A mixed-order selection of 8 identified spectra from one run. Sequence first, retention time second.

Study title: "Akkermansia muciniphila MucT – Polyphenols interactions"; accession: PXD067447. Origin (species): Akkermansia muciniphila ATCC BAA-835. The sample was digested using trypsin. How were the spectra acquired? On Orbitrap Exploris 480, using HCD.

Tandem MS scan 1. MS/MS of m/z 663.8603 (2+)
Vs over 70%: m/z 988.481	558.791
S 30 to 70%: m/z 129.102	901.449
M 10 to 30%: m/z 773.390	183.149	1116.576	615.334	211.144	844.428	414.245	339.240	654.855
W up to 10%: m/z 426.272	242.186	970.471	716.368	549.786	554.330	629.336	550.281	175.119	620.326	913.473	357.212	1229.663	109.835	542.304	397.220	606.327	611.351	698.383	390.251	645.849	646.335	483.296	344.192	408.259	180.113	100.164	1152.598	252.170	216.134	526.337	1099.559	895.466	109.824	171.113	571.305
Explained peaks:
| m/z | ion |
|---|---|
| 175.119 | y1 +R |
| 414.245 | y4 +PAA |
| 542.304 | y5 +Q |
| 629.336 | y6 +S |
| 716.368 | y7 +S |
| 773.390 | y8 +G |
| 844.428 | y9 +A |
| 901.449 | y10 +G |
| 988.481 | y11 +S |
| 1116.576 | y12 +K |
| 558.791 | y12^2+ |
| 1229.663 | y13 +L |
| 615.334 | y13^2+ |
| 211.144 | b2 +PL |
| 339.240 | b3 +K |
| 426.272 | b4 +S |
| 483.296 | b5 +G |
| 554.330 | b6 +A |
| 611.351 | b7 +G |
| 698.383 | b8 +S |
| 913.473 | b10 +SQ |
| 1152.598 | b13 +PAA |
| 397.220 | y4-NH3 |
| 970.471 | y11-H2O |
| 1099.559 | y12-NH3 |
| 549.786 | y12-H2O^2+ |
| 550.281 | y12-NH3^2+ |
| 606.327 | y13-H2O^2+ |
| 408.259 | b4-H2O |
| 895.466 | b10-H2O |
| 183.149 | a2 |
| 526.337 | a6 |
| 654.855 | precursor-H2O^2+ |
| 216.134 | KS internal |
| 242.186 | LK internal |
| 344.192 | KSGA internal |
Top candidate: PLKSGAGSSQPAAR 99%
Eluted at 11.1 min

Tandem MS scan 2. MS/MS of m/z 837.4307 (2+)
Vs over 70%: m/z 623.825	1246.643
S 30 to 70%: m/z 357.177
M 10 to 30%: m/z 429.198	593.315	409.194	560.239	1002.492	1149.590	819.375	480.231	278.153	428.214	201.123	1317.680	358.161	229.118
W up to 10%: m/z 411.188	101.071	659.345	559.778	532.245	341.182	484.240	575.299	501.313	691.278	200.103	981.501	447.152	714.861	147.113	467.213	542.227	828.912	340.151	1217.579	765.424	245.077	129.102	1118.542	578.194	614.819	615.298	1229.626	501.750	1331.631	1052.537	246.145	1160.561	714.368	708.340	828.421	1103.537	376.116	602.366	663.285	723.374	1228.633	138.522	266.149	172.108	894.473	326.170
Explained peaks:
| m/z | ion |
|---|---|
| 147.113 | y1 +K |
| 501.313 | y4 +PTR |
| 602.366 | y5 +T |
| 765.424 | y6 +Y |
| 894.473 | y7 +E |
| 981.501 | y8 +S |
| 1052.537 | y9 +A |
| 1149.590 | y10 +P |
| 575.299 | y10^2+ |
| 1246.643 | y11 +P |
| 623.825 | y11^2+ |
| 1317.680 | y12 +A |
| 659.345 | y12^2+ |
| 723.374 | y13^2+ +Q |
| 229.118 | b2 +DI |
| 357.177 | b3 +Q |
| 428.214 | b4 +A |
| 129.102 | y1-H2O |
| 1228.633 | y11-H2O |
| 1229.626 | y11-NH3 |
| 614.819 | y11-H2O^2+ |
| 714.368 | y13-H2O^2+ |
| 714.861 | y13-NH3^2+ |
| 340.151 | b3-NH3 |
| 411.188 | b4-NH3 |
| 201.123 | a2 |
| 828.421 | precursor-H2O^2+ |
| 828.912 | precursor-NH3^2+ |
| 172.108 | QA-CO internal |
| 200.103 | QA internal |
| 266.149 | APP internal |
| 101.071 | immonium Q |
Top candidate: DIQAPPASEYTPTRK 99%
Eluted at 18.0 min

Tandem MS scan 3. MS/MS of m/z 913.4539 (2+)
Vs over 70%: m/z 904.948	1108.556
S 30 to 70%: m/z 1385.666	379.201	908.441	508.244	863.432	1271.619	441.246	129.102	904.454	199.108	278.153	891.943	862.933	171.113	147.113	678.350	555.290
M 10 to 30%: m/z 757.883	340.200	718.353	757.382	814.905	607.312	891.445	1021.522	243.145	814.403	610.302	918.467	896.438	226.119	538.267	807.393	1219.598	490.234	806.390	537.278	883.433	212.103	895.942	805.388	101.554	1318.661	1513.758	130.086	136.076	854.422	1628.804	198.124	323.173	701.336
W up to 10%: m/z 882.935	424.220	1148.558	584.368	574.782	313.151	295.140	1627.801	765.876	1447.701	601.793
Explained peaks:
| m/z | ion |
|---|---|
| 147.113 | y1 +K |
| 278.153 | y2 +M |
| 379.201 | y3 +T |
| 508.244 | y4 +E |
| 607.312 | y5 +V |
| 678.350 | y6 +A |
| 807.393 | y7 +E |
| 908.441 | y8 +T |
| 1021.522 | y9 +I |
| 1108.556 | y10 +S |
| 1271.619 | y11 +Y |
| 1385.666 | y12 +N |
| 1513.758 | y13 +K |
| 757.382 | y13^2+ |
| 1627.801 | y14 +N |
| 814.403 | y14^2+ |
| 862.933 | y15^2+ +P |
| 199.108 | b2 +TP |
| 313.151 | b3 +N |
| 441.246 | b4 +K |
| 555.290 | b5 +N |
| 718.353 | b6 +Y |
| 805.388 | b7 +S |
| 918.467 | b8 +I |
| 1148.558 | b10 +TE |
| 574.782 | b10^2+ |
| 1219.598 | b11 +A |
| 610.302 | b11^2+ |
| 1318.661 | b12 +V |
| 1447.701 | b13 +E |
| 129.102 | y1-H2O |
| 130.086 | y1-NH3 |
| 490.234 | y4-H2O |
| 854.422 | y15-NH3^2+ |
| 295.140 | b3-H2O |
| 424.220 | b4-NH3 |
| 537.278 | b5-H2O |
| 538.267 | b5-NH3 |
| 601.793 | b11-NH3^2+ |
| 765.876 | b14-H2O^2+ |
| 171.113 | a2 |
| 904.454 | precursor-H2O^2+ |
| 904.948 | precursor-NH3^2+ |
| 212.103 | PN internal |
| 243.145 | NK internal |
| 340.200 | PNK internal |
| 136.076 | immonium Y |
| 757.883 | y13^2+ isotope |
| 814.905 | y14^2+ isotope |
| 863.432 | y15^2+ isotope |
| 1628.804 | y14 isotope |
Top candidate: TPNKNYSITEAVETMK 99%
Eluted at 29.4 min

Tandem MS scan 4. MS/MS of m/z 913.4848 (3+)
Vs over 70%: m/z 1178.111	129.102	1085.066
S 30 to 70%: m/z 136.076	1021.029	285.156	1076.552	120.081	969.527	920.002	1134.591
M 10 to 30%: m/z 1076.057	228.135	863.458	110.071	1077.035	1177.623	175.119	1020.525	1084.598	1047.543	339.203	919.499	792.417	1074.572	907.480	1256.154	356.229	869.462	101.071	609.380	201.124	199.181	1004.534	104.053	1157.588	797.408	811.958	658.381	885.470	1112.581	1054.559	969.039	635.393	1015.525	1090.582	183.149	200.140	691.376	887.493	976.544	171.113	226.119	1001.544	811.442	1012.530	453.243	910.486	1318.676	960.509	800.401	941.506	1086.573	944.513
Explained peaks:
| m/z | ion |
|---|---|
| 175.119 | y1 +R |
| 658.381 | y6 |
| 811.958 | y14^2+ |
| 869.462 | y15^2+ +D |
| 920.002 | y16^2+ +T |
| 969.527 | y17^2+ +V |
| 1021.029 | y18^2+ +C |
| 1085.066 | y19^2+ +Q |
| 1134.591 | y20^2+ +V |
| 1178.111 | y21^2+ +S |
| 1256.154 | y23^2+ +GV |
| 228.135 | b2 +LN |
| 285.156 | b3 +G |
| 960.509 | y17-H2O^2+ |
| 1012.530 | y18-NH3^2+ |
| 1076.057 | y19-H2O^2+ |
| 1076.552 | y19-NH3^2+ |
| 453.243 | b5-H2O |
| 200.140 | a2 |
| 907.480 | precursor-H2O^3+ |
| 201.124 | VT internal |
| 101.071 | immonium Q |
| 120.081 | immonium F |
Top candidate: LNGVSVQCVTDN(deam)AFDFLKKEAALVR 85%
Eluted at 50.9 min

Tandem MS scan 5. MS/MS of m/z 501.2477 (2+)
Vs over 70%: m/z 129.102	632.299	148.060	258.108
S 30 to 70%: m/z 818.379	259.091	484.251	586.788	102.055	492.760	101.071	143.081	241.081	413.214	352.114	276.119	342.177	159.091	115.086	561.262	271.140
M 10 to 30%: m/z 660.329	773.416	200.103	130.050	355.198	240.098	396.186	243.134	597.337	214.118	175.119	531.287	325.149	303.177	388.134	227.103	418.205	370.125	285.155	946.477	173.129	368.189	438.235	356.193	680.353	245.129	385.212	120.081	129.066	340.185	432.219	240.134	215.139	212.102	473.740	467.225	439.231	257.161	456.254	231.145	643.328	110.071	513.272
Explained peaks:
| m/z | ion |
|---|---|
| 148.060 | y1 +E |
| 276.119 | y2 +Q |
| 143.081 | b2 +AA |
| 214.118 | b3 +A |
| 342.177 | b4 +Q |
| 413.214 | b5 +A |
| 484.251 | b6 +A |
| 597.337 | b7 +L |
| 130.050 | y1-H2O |
| 258.108 | y2-H2O |
| 259.091 | y2-NH3 |
| 388.134 | y3-NH3 |
| 325.149 | b4-NH3 |
| 396.186 | b5-NH3 |
| 467.225 | b6-NH3 |
| 115.086 | a2 |
| 456.254 | a6 |
| 271.140 | AAQ internal |
| 101.071 | immonium Q |
| 102.055 | immonium E |
Top candidate: AAAQAALEQE 99%
Eluted at 15.5 min

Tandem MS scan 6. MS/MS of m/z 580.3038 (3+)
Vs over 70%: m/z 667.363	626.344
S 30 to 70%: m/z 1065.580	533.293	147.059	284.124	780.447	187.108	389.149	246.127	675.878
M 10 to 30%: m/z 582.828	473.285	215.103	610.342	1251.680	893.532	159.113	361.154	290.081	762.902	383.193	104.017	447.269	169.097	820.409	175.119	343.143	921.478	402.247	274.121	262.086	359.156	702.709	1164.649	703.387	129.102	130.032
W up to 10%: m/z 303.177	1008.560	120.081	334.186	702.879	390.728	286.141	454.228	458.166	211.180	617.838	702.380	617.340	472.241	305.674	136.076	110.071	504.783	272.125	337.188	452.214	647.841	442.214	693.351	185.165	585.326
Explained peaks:
| m/z | ion |
|---|---|
| 175.119 | y1 +R |
| 303.177 | y2 +Q |
| 402.247 | y3 +V |
| 473.285 | y4 +A |
| 610.342 | y5 +H |
| 305.674 | y5^2+ |
| 667.363 | y6 +G |
| 334.186 | y6^2+ |
| 780.447 | y7 +L |
| 390.728 | y7^2+ |
| 893.532 | y8 +L |
| 447.269 | y8^2+ |
| 1008.560 | y9 +D |
| 504.783 | y9^2+ |
| 1065.580 | y10 +G |
| 533.293 | y10^2+ |
| 1164.649 | y11 +V |
| 582.828 | y11^2+ |
| 1251.680 | y12 +S |
| 626.344 | y12^2+ |
| 675.878 | y13^2+ +V |
| 762.902 | y14^2+ +C(pam) |
| 820.409 | y15^2+ +D |
| 215.103 | b2 +VD |
| 389.149 | b3 +C(pam) |
| 617.340 | y12-H2O^2+ |
| 187.108 | a2 |
| 361.154 | a3 |
| 246.127 | C(pam)V-CO internal |
| 262.086 | DC(pam)-CO internal |
| 272.125 | VGD internal |
| 274.121 | C(pam)V internal |
| 286.141 | GDL internal |
| 290.081 | DC(pam) internal |
| 359.156 | SVGD internal |
| 110.071 | immonium H |
| 617.838 | y12-H2O^2+ isotope |
Top candidate: VDC(pam)VSVGDLLGHAVQR 90%
Eluted at 32.6 min

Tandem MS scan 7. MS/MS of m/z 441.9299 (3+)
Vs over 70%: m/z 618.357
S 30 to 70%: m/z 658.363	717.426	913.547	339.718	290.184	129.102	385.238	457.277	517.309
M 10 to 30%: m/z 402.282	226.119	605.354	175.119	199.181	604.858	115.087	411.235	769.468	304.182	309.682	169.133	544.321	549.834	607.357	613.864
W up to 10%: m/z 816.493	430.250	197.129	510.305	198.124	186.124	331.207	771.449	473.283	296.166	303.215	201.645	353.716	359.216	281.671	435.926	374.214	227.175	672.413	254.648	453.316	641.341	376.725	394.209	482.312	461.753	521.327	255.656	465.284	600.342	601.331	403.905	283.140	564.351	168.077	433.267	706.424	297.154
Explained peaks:
| m/z | ion |
|---|---|
| 175.119 | y1 +R |
| 303.215 | y2 +K |
| 402.282 | y3 +V |
| 201.645 | y3^2+ |
| 517.309 | y4 +D |
| 618.357 | y5 +T |
| 309.682 | y5^2+ |
| 717.426 | y6 +V |
| 359.216 | y6^2+ |
| 816.493 | y7 +V |
| 913.547 | y8 +P |
| 457.277 | y8^2+ |
| 521.327 | y9^2+ +K |
| 549.834 | y10^2+ +G |
| 613.864 | y11^2+ +Q |
| 226.119 | b2 +PQ |
| 283.140 | b3 +G |
| 411.235 | b4 +K |
| 254.648 | b5^2+ +P |
| 607.357 | b6 +V |
| 304.182 | b6^2+ |
| 706.424 | b7 +V |
| 353.716 | b7^2+ |
| 461.753 | b9^2+ +TD |
| 600.342 | y5-H2O |
| 601.331 | y5-NH3 |
| 604.858 | y11-H2O^2+ |
| 605.354 | y11-NH3^2+ |
| 394.209 | b4-NH3 |
| 198.124 | a2 |
| 435.926 | precursor-H2O^3+ |
| 169.133 | PV-CO internal |
| 186.124 | GK internal |
| 197.129 | PV internal |
Top candidate: PQGKPVVTDVKR 99%
Eluted at 12.2 min

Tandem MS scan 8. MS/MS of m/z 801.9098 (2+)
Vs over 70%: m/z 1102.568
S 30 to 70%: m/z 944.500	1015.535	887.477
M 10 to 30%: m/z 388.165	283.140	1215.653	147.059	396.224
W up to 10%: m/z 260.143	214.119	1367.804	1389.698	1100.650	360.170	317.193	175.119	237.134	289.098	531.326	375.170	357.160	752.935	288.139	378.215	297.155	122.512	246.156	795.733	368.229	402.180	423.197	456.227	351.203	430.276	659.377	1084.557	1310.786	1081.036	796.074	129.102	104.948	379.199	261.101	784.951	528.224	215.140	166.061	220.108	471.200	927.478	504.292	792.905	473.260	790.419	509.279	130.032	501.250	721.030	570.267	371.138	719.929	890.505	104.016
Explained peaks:
| m/z | ion |
|---|---|
| 175.119 | y1 +R |
| 246.156 | y2 +A |
| 317.193 | y3 +A |
| 430.276 | y4 +L |
| 531.326 | y5 +T |
| 659.377 | y6 +Q |
| 790.419 | y7 +M |
| 887.477 | y8 +P |
| 944.500 | y9 +G |
| 1015.535 | y10 +A |
| 1102.568 | y11 +S |
| 1215.653 | y12 +I |
| 1389.698 | y13 +C(pam) |
| 214.119 | b2 +VN |
| 388.165 | b3 +C(pam) |
| 501.250 | b4 +I |
| 927.478 | y9-NH3 |
| 1084.557 | y11-H2O |
| 371.138 | b3-NH3 |
| 570.267 | b5-H2O |
| 360.170 | a3 |
| 792.905 | precursor-H2O^2+ |
| 215.140 | TL internal |
| 260.143 | C(pam)I-CO internal |
| 261.101 | NC(pam)-CO internal |
| 288.139 | C(pam)I internal |
| 289.098 | NC(pam) internal |
| 357.160 | PMQ internal |
| 375.170 | C(pam)IS internal |
| 402.180 | NC(pam)I internal |
Top candidate: VNC(pam)ISAGPMQTLAAR 90%
Eluted at 27.5 min